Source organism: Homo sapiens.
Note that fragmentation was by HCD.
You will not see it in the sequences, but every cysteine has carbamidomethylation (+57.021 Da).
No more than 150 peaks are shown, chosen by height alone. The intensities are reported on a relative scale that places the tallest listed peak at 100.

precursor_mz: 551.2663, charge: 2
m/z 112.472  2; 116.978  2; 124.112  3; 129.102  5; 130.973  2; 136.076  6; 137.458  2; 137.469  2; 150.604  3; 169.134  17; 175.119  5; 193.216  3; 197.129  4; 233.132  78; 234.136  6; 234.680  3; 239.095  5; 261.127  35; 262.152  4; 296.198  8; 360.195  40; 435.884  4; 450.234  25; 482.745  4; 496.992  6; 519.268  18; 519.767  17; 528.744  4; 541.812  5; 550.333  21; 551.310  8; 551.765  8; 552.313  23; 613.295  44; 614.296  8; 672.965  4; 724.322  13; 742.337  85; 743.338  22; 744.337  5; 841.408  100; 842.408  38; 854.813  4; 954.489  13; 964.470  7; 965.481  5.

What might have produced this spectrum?
M(+15.99)LVEYSTSR
Confidence in the match: confident, 99%

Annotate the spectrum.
[(841.408, "y7"), (742.337, "y6"), (233.132, "a2"), (613.295, "y5"), (360.195, "b3"), (842.408, "y7 M+1"), (261.127, "b2"), (450.234, "y4"), (743.338, "y6 M+1"), (519.268, "p-CH4SO++"), (519.767, "p-CH4SO++ M+1"), (954.489, "y8"), (724.322, "y6-H2O"), (614.296, "y5 M+1"), (296.198, "b3-CH4SO"), (136.076, "immonium Y"), (234.136, "a2 M+1"), (175.119, "y1"), (744.337, "y6 M+2"), (262.152, "y2"), (197.129, "b2-CH4SO")]

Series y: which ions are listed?
y1, y2, y4, y5, y6, y7 and y8.

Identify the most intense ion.
The signal at m/z 841.408 corresponds to y7, namely the last 7 residues (VEYSTSR), charge 1+.

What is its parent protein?
Golgi to ER traffic protein 4 homolog (GET4, Q7L5D6), residues 178 to 186.